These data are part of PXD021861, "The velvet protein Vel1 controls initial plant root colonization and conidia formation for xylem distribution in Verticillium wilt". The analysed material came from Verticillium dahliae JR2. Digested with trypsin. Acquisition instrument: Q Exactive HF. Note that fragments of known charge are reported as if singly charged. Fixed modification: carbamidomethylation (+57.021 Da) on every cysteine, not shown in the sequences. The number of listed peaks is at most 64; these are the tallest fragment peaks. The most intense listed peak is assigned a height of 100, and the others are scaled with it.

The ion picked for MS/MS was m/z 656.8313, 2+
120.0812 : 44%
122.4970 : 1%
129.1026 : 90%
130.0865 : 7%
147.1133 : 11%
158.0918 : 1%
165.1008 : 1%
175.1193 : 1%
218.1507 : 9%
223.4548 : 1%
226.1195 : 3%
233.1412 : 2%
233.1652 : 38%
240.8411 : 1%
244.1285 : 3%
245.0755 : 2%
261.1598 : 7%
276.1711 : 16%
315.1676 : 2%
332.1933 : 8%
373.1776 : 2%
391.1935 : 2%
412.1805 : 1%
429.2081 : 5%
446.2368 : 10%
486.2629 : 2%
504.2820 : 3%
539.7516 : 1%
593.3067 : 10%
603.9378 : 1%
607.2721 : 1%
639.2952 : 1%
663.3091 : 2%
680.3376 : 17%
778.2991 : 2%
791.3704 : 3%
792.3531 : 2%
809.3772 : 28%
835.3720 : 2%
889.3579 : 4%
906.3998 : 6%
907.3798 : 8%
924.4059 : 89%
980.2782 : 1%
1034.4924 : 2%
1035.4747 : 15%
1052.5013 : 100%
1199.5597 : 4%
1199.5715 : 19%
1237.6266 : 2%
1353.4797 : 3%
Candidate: LFKDESFNNAK - 99%
Chemical formula: C59H89N15O19; Calculated monoisotopic mass: 1311.6459 Da; Intensity explained: 93%; Backbone bonds with an ion: 10 of 10; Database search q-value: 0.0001; Protein: Pyruvate decarboxylase (BJF96_g10023, A0A2J8D0J1); Location: 531-541; Species: Verticillium dahliae; Measured neutral mass: 1311.648 Da; Residues the ladder does not order: none
Fragment assignments:
y1 +K 147.1133
y2 +A 218.1507
y3 +N 332.1933
y4 +N 446.2368
y5 +F 593.3067
y6 +S 680.3376
y7 +E 809.3772
y8 +D 924.4059
y9 +K 1052.5013
y10 +F 1199.5715
b2 +LF 261.1598
b4 +KD 504.2820
y1-H2O 129.1026
y1-NH3 130.0865
y3-NH3 315.1676
y4-NH3 429.2081
y6-NH3 663.3091
y7-H2O 791.3704
y7-NH3 792.3531
y8-H2O 906.3998
y8-NH3 907.3798
y9-H2O 1034.4924
y9-NH3 1035.4747
b9-NH3++ 539.7516
a2 233.1652
internal-KD 244.1285
internal-DE 245.0755
internal-FK 276.1711
imm(F) 120.0812